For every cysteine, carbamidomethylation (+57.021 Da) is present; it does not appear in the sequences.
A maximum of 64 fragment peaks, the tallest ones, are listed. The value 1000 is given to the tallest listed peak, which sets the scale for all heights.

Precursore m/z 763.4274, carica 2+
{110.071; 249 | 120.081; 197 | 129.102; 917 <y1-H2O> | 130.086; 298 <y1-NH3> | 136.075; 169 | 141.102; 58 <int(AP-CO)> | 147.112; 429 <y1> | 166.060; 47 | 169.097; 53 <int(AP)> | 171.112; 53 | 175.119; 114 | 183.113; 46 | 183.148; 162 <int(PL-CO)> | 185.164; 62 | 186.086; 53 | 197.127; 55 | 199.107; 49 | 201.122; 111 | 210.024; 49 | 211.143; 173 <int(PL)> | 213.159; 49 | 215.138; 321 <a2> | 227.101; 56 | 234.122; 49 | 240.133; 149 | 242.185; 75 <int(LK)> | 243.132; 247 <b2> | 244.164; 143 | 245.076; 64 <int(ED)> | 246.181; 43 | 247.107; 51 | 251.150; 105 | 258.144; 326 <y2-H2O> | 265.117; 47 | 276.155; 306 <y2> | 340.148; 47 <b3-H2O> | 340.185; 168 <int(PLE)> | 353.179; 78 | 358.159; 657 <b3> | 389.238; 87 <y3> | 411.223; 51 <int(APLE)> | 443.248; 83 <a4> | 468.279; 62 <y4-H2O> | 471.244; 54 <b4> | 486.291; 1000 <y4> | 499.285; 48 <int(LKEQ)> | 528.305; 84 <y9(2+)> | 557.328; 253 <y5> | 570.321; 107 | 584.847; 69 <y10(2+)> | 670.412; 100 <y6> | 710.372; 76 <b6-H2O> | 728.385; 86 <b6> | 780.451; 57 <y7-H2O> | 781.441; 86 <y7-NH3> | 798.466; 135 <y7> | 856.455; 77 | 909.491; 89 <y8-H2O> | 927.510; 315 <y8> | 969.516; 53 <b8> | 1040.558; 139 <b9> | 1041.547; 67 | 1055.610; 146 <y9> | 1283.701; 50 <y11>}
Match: LEDLKEQLAPLEK
Confidence: very high, 99%
Other possibilities: -
Chemical formula: C68H116N16O23
Intensity explained: 77%
Backbone bonds with an ion: 11 of 12
Source protein: Calcium uniporter protein, mitochondrial (MCU, Q8NE86)
Location: 207-219
Precursor neutral mass: 1524.840 Da

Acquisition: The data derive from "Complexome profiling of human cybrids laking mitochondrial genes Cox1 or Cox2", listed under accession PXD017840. Organism: Homo sapiens. Sample details: run type: fraction series; strain: 143B osteosarcoma-derived cybrid; genotype: lacking mitochondrial MT-CO2 (Cox2); extract: blue-native gel slice, in-gel tryptic digest; fraction: 30. The digesting enzyme was trypsin. The fragmentation method was HCD, and the measurements were made on Q Exactive.